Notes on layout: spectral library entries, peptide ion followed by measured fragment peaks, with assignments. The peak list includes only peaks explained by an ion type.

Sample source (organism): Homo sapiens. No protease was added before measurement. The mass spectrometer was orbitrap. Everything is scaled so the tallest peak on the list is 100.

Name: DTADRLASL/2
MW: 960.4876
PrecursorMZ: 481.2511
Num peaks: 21
74.061 9 imm. T
86.097 100 imm. L/I
88.040 9 a1
132.102 53 y1
189.087 62 a2
199.072 21 b2-H2O
201.124 11 y2-H2O
217.082 24 b2
219.134 40 y2
270.107 7 b3-H2O
559.246 11 b5
559.356 11 y5
656.369 3 y6-H2O
672.331 5 b6
674.387 24 y6
715.369 16 a7
727.405 3 y7-H2O
743.362 22 b7
745.424 92 y7
812.390 9 b8-H2O
830.397 13 b8
Confidence in the match: confident, 99%

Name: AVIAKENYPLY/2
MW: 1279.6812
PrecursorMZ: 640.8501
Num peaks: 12
136.076 95 imm. Y
143.118 100 a2
171.113 69 b2
182.082 65 y1
183.150 53 int PL-CO
211.145 42 int PL
284.198 20 b3
392.218 42 y3
726.418 18 b7
889.479 65 b8
926.467 12 y7
997.498 16 y8
Confidence in the match: confident, 99%

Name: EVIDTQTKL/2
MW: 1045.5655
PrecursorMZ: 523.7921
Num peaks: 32
74.060 1 imm. T
84.045 6 imm. E-H2O
84.081 10 imm. K-NH3
86.097 100 imm. L/I
101.071 6 imm. Q
102.056 6 a1
132.102 4 y1
201.124 61 a2
211.108 11 b2-H2O
212.104 1 int TQ-H2O
212.139 2 int TK-H2O
217.082 3 int DT
229.119 28 b2
230.114 4 int TQ
230.150 11 int TK
260.197 12 y2
324.193 3 b3-H2O
327.131 3 int DTQ-H2O
330.164 2 int IDT
345.141 3 int DTQ
358.208 1 int QTK
361.245 11 y3
446.190 8 int DTQT
471.292 2 y4-H2O
472.281 4 y4-NH3
489.300 3 y4
540.266 2 b5-H2O
572.341 1 y5-H2O
590.351 20 y5
687.369 8 y6-H2O
705.379 39 y6
818.464 27 y7
Confidence in the match: confident, 99%

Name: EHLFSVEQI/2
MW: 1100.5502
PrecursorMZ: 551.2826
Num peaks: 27
84.045 34 imm. E-H2O
86.097 100 imm. L/I
101.071 22 imm. Q
102.056 36 a1
110.072 11 imm. H
120.081 26 imm. F
132.102 27 y1
159.112 3 int SV-CO
187.108 14 int SV
201.123 11 int VE-CO
229.118 3 int VE
240.098 12 int EQ-H2O
242.149 21 y2-H2O
243.134 25 y2-NH3
249.099 11 b2-H2O
258.109 3 int EQ
260.160 4 y2
267.109 27 b2
362.181 3 b3-H2O
380.194 34 b3
527.260 14 b4
596.280 18 b5-H2O
614.291 12 b5
695.351 20 b6-H2O
713.358 16 b6
824.401 4 b7-H2O
842.402 11 b7
Confidence in the match: confident, 99%